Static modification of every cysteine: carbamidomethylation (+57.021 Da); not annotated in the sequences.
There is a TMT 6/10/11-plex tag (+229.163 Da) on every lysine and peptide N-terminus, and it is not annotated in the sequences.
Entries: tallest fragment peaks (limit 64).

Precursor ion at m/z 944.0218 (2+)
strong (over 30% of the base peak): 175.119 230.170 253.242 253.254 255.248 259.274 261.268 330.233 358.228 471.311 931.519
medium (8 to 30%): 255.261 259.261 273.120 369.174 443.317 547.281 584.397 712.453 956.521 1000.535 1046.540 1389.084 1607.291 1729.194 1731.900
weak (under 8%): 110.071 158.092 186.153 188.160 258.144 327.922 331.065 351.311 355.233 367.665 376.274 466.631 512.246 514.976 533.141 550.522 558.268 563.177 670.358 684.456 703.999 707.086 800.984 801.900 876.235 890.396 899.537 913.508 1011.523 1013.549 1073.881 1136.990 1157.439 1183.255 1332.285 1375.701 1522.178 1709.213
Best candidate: QLIQEN[Deamidated]GLTLGSLDR - 99%
PTMs: deamidation on N6; Formula: C78[13C]4H140N21[15N]O28; Calculated mass: 1886.0312 Da; Error: -1.1 ppm; Explained intensity: 47%; Cleavages seen: 9 of 14; Protein match: Ribose-5-phosphate isomerase (MGAL_10B033314, A0A8B6FAZ7); Order taken from the database: L8-L10, G11-D14
Ions assigned: 931.519 (y9), 230.170 (tag ion), 358.228 (b1), 175.119 (y1), 471.311 (b2), 330.233 (a1), 1046.540 (y10), 584.397 (b3), 712.453 (b4), 547.281 (y5), 443.317 (a2), 956.521 (b6), 273.120 (y2-NH3), 158.092 (y1-NH3), 258.144 (internal-LGS), 1013.549 (b7), 684.456 (a4), 913.508 (y9-H2O), 355.233 (internal-LIQ)

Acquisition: This one is from Mytilus galloprovincialis. Recorded for this sample: material: oocytes; multiplexed conditions: seawater control, DMSO 1.5 M, ethylene glycol 1.5 M, each cryoprotectant with flash freezing or monitored slow freezing; fraction: 3. The proteins were cleaved with trypsin. Instrument: LTQ Orbitrap Elite.